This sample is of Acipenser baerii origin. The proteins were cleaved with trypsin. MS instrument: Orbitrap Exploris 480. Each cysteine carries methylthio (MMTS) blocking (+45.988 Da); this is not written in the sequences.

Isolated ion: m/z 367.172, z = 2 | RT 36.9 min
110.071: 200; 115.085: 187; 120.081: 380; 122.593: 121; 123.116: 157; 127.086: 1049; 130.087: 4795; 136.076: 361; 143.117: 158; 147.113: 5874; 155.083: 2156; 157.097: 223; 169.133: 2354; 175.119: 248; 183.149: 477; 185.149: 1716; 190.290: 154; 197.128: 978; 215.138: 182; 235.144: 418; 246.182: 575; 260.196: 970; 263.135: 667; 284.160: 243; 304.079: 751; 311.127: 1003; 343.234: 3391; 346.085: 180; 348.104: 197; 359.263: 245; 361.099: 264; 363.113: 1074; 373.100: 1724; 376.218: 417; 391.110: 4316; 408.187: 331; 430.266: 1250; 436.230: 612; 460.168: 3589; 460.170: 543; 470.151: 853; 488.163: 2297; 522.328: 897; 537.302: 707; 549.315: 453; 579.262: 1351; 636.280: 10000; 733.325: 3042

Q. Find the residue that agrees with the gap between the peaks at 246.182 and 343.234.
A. Measured gap 97.052 versus residue mass 97.053: a match to proline (P).

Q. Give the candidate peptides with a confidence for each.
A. PGCSPVK
Est. probability: 99%

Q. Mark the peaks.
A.
127.09  a2
130.09  y1-NH3
147.11  y1
155.08  b2
169.13  int PV-CO
197.13  int PV
246.18  y2
284.16  int SPV
304.08  b3
343.23  y3
363.11  a4
373.10  b4-H2O
391.11  b4
430.27  y4
460.17  a5
470.15  b5-H2O
488.16  b5
579.26  y5
636.28  y6

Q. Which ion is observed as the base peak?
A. m/z 636.280 represents y6, namely the last 6 residues (GCSPVK), charge 1+.

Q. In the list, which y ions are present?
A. y1, y2, y3, y4, y5 and y6.